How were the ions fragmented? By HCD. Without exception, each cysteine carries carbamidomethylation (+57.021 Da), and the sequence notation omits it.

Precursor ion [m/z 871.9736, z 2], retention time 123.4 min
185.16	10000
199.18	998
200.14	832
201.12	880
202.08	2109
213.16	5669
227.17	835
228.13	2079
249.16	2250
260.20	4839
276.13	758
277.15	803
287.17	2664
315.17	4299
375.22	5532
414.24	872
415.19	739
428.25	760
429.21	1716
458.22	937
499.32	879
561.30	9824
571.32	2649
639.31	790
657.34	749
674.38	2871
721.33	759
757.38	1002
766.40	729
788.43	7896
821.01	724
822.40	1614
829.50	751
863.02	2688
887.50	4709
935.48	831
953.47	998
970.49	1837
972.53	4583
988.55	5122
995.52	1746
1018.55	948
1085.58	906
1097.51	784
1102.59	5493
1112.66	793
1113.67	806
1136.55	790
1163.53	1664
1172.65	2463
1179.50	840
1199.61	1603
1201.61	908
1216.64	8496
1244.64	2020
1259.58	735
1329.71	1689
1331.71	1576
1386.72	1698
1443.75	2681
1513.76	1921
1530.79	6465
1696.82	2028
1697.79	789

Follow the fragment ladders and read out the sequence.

The precursor m/z of 871.9736 at charge 2+ translates to a neutral mass of 1741.933 Da.

From a start of water plus a proton (19.018), the y ions read from the C-terminal end:
y2 260.20: +241.18 = possibly K + L/I (order not shown)
y3 375.22: +115.02 = D
y4 561.30: +186.08 = W
y5 674.38: +113.08 = L/I
y6 788.43: +114.05 = N
y7 887.50: +99.07 = V
y8 988.55: +101.05 = T
y9 1102.59: +114.04 = N
y10 1216.64: +114.05 = N
y11 1329.71: +113.07 = L/I
y? 1443.75: +114.04 = a gap consistent with N, or G + G
y? 1530.79: +87.04 = S
MH+ - last y ion: 212.15 = possibly L/I + V (order not shown)

b series (read from the N-terminus; start 1.007, a proton):
b2 213.16: +212.15 = possibly L/I + V (order not shown)
b? 414.24: +201.08 = possibly N + S (order not shown)

These steps get as far as (212.15 Da)S(114.04 Da)LNNTVNLWD(241.18 Da), leaving the gaps open. I and L are not distinguished.

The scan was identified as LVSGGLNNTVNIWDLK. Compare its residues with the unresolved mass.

- LV: calculated 212.152, observed 212.15
- GG: calculated 114.043, observed 114.04
- LK: calculated 241.179, observed 241.18
Calculated mass 1741.936 Da; observed 1741.933 Da.

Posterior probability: 99%
Fragment assignments: 260.20 (y2), 375.22 (y3), 561.30 (y4), 674.38 (y5), 788.43 (y6), 887.50 (y7), 988.55 (y8), 1102.59 (y9), 1216.64 (y10), 1329.71 (y11), 1443.75 (y13), 1530.79 (y14), 213.16 (b2), 414.24 (b5), 1199.61 (y10-NH3), 1513.76 (y14-NH3), 757.38 (y14-NH3++), 185.16 (a2), 200.14 (internal LN-CO), 201.12 (internal TV), 202.08 (internal SGG), 228.13 (internal LN), 315.17 (internal NTV), 415.19 (internal IWD), 428.25 (internal TVNI), 429.21 (internal NNTV)